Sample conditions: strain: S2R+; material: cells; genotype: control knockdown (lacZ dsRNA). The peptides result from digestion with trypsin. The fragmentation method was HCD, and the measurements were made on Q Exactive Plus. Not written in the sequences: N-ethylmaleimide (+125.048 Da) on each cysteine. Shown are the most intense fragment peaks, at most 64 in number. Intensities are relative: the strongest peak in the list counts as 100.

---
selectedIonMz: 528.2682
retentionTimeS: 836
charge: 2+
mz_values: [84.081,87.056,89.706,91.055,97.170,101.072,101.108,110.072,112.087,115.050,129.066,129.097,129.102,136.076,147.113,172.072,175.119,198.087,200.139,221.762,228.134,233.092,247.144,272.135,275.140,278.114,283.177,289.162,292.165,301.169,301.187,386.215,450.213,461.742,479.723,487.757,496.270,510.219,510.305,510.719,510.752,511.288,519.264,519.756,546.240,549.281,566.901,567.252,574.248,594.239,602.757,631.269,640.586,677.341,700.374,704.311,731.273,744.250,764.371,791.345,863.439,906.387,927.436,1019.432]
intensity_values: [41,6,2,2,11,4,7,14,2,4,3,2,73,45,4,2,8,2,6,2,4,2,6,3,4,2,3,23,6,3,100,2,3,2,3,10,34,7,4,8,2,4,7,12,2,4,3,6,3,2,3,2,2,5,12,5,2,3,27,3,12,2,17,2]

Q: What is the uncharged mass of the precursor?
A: From (m/z − 1.00728) × 2 we get 1054.522 Da.

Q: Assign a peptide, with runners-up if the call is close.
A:
1. KYSQVM[+15.9949]QR	almost certain, 99%

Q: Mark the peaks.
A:
- 84.081: K-NH3 immonium
- 101.072: Q immonium
- 101.108: a1
- 112.087: R-NH3 immonium
- 136.076: Y immonium
- 175.119: y1
- 292.165: b2
- 386.215: y3-CH4SO
- 450.213: y3
- 496.270: prec-CH4SO(2+)
- 519.264: prec-H2O(2+)
- 519.756: prec-NH3(2+)
- 549.281: y4
- 677.341: y5
- 700.374: y6-CH4SO
- 764.371: y6
- 863.439: y7-CH4SO
- 927.436: y7
Probably mixed in: YNNHNNSGGGAGGNSHYDNR [z=4] - b2 278.114, y2 289.162, y4 567.252, y5 704.311, y6 791.345, y9 1019.432